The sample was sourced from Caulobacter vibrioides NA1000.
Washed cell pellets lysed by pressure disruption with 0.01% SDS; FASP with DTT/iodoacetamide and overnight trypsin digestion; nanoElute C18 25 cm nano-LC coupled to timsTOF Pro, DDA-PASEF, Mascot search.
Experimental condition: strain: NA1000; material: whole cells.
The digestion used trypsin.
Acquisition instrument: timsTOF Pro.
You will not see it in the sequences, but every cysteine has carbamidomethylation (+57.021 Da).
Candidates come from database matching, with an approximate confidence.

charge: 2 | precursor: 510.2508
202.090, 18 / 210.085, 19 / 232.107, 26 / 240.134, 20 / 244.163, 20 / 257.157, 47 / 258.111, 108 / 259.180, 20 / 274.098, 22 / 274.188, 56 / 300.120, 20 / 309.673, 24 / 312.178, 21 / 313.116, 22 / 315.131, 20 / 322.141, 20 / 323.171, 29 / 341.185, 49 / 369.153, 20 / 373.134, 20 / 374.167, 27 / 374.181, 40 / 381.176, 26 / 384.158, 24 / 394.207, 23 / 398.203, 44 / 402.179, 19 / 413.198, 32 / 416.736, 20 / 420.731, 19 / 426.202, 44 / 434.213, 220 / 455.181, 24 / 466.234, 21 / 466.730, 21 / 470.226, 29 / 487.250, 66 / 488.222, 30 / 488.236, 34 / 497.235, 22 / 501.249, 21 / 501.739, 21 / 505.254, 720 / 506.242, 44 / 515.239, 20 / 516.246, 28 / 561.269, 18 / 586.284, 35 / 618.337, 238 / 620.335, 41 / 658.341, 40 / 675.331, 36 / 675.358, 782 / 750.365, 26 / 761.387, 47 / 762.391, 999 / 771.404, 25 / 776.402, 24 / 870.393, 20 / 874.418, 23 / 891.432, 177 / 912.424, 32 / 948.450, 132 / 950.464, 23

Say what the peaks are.
274.19 y2+ +VR
434.21 y3+ +C
505.25 y4+ +A
618.34 y5+ +L
309.67 y5++
675.36 y6+ +G
762.39 y7+ +S
891.43 y8+ +E
948.45 y9+ +G
258.11 b3+ +AGE
515.24 b6+ +SGL
586.28 b7+ +A
257.16 y2-NH3+
488.22 y4-NH3+
658.34 y6-NH3+
874.42 y8-NH3+
384.16 b5-H2O+
497.24 b6-H2O+
487.25 a6+
501.25 parent-H2O++
501.74 parent-NH3++
402.18 internal-GLAC

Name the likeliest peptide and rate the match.
* AGESGLACVR - 99%

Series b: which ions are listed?
b3, b6 and b7.